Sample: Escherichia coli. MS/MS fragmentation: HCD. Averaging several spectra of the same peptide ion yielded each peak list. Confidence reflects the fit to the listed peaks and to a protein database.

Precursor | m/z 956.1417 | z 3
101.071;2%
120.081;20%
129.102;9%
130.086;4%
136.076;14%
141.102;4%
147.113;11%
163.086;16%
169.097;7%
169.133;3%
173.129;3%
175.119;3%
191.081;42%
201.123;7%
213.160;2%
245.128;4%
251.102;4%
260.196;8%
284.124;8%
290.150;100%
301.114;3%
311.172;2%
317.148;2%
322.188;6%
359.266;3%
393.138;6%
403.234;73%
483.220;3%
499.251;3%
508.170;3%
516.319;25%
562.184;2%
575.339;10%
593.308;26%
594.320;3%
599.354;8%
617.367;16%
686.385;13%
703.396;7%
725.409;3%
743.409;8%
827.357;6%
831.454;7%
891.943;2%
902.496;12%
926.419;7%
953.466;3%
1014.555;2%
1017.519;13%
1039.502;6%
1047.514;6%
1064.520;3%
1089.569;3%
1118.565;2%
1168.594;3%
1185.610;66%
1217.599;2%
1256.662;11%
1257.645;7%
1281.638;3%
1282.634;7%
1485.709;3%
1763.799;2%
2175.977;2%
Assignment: [+43.0058]-FVLLTSGATVADYNDAPADAQQSEVLK - 99%
Mods: carbamylation on the N-terminus; Chemical formula: C125H196N32O45; Intensity explained: 87%; Bond coverage: 17 of 26; Protein's organism: Escherichia coli; Order not shown by the fragments: S6-A11, D12-Y13, N14-D15, P17-A18, S23-E24
Ion assignments: y1 (147.113), y2 (260.196), y3 (359.266), y5 (575.339), y6 (703.396), y7 (831.454), y8 (902.496), y9 (1017.519), y11 (1185.610), y11++ (593.308), y12 (1256.662), y14 (1485.709), y16 (1763.799), b1 (191.081), b2 (290.150), b3 (403.234), b4 (516.319), b5 (617.367), y1-H2O (129.102), y1-NH3 (130.086), y11-NH3 (1168.594), b5-H2O (599.354), b6-H2O (686.385), b7-H2O (743.409), b10-H2O (1014.555), a1 (163.086), AP-CO internal (141.102), AP internal (169.097), TV-CO internal (173.129), TV internal (201.123), VL internal (213.160), DAP internal (284.124), NDA internal (301.114), TSGA internal (317.148), DYN internal (393.138), PADAQ internal (483.220), DYND internal (508.170), imm(Q) (101.071), imm(F) (120.081), imm(Y) (136.076), y12 iso1 (1257.645)